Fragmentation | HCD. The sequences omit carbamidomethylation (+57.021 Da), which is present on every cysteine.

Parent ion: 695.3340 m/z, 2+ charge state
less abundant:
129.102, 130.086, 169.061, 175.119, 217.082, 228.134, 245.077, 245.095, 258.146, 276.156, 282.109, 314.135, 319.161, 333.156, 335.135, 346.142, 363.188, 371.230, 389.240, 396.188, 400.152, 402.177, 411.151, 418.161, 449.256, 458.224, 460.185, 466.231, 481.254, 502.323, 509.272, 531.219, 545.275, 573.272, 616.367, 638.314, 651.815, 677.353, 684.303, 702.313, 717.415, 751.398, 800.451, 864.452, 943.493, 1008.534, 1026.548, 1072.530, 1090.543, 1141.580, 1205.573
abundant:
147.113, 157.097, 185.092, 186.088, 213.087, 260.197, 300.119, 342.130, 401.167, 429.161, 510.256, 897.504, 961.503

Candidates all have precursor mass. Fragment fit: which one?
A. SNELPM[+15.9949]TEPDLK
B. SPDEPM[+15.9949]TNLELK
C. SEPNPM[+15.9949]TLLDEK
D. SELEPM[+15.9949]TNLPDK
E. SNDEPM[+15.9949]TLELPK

B, that is, SPDEPM[+15.9949]TNLELK. Matched b and y fragment ions: 3 for A, 15 for B, 5 for C, 4 for D and 2 for E.

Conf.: 0.99
What each peak is:
m/z 147.113: y1
m/z 260.197: y2
m/z 389.240: y3
m/z 502.323: y4
m/z 616.367: y5
m/z 717.415: y6
m/z 864.452: y7
m/z 961.503: y8
m/z 481.254: y8^2+
m/z 1090.543: y9
m/z 1205.573: y10
m/z 651.815: y11^2+
m/z 185.092: b2
m/z 300.119: b3
m/z 429.161: b4
m/z 129.102: y1-H2O
m/z 130.086: y1-NH3
m/z 371.230: y3-H2O
m/z 800.451: y7-CH4SO
m/z 897.504: y8-CH4SO
m/z 943.493: y8-H2O
m/z 449.256: y8-CH4SO^2+
m/z 1026.548: y9-CH4SO
m/z 1072.530: y9-H2O
m/z 1141.580: y10-CH4SO
m/z 282.109: b3-H2O
m/z 411.151: b4-H2O
m/z 157.097: a2
m/z 401.167: a4
m/z 213.087: int(PD)
m/z 217.082: int(DE-CO)
m/z 228.134: int(NL)
m/z 245.077: int(DE)
m/z 245.095: int(PM[+15.9949])
m/z 342.130: int(PDE)
m/z 346.142: int(PM[+15.9949]T)
m/z 458.224: int(TNLE)
m/z 460.185: int(PM[+15.9949]TN)
m/z 573.272: int(PM[+15.9949]TNL)
m/z 702.313: int(PM[+15.9949]TNLE)